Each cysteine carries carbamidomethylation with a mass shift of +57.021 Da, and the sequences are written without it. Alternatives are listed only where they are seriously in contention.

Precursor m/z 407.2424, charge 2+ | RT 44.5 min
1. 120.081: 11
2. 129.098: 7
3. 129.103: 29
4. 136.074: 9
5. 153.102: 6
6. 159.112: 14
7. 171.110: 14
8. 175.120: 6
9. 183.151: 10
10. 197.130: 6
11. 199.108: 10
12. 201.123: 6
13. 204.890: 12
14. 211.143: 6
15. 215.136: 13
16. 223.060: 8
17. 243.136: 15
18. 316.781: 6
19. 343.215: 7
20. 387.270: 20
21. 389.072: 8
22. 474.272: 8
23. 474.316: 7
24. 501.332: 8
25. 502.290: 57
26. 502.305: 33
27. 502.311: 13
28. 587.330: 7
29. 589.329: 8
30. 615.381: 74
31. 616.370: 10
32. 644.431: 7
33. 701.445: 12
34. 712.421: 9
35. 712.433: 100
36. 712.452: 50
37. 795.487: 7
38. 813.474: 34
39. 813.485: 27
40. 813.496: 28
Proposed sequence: TPLDLVR
Conf.: secure, 99%
Matched intensity: 37%; Bond coverage: 4 of 6; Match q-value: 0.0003; Precursor neutral mass: 812.470 Da; Residues whose order the peaks leave open: L3-D4, L5-V6
Peak annotations:
| m/z | ion |
|---|---|
| 171.110 | a2 |
| 175.120 | y1 |
| 199.108 | b2 |
| 243.136 | y4-NH3++ |
| 387.270 | y3 |
| 615.381 | y5 |
| 712.433 | y6 |
| 813.485 | p |

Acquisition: Organisms in this study: Pan troglodytes and Pongo pygmaeus. Experimental condition: material: sperm cells. Digestion was done with trypsin. MS instrument: Orbitrap Fusion.